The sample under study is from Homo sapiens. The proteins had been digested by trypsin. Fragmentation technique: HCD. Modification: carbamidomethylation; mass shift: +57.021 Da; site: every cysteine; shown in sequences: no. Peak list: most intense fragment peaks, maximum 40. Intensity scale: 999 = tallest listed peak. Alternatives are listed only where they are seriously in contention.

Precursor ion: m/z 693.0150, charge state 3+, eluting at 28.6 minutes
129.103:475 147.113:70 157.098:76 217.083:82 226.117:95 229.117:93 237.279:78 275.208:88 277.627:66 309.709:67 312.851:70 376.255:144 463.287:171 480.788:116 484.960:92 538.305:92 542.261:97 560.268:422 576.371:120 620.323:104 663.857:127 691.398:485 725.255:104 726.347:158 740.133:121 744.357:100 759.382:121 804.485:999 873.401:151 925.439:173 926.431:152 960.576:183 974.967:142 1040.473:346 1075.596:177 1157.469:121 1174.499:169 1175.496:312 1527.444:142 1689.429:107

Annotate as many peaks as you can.
- 129.103: y(1)-H2O
- 147.113: y(1)
- 157.098: int. GV
- 217.083: int. SE
- 229.117: int. LD
- 275.208: y(2)
- 376.255: y(3)
- 463.287: y(4)
- 480.788: y(9)++
- 538.305: y(10)++
- 542.261: b(5)-H2O
- 560.268: b(5)
- 576.371: y(5)
- 691.398: y(6)
- 726.347: b(7)-H2O
- 744.357: b(7)
- 759.382: y(14)++
- 804.485: y(7)
- 873.401: b(8)
- 960.576: y(9)
- 974.967: y(18)++
- 1075.596: y(10)
- 1157.469: b(11)-NH3
- 1174.499: b(11)

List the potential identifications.
* KSQSEPSEQ(deam)DGVLDLSTKK (0.99)

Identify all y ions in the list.
y1, y2, y3, y4, y5, y6, y7, y9, y10, y14 and y18.

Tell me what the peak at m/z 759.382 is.
m/z 759.382 is y(14)++: the last 14 residues (PSEQDGVLDLSTKK), charge 2+.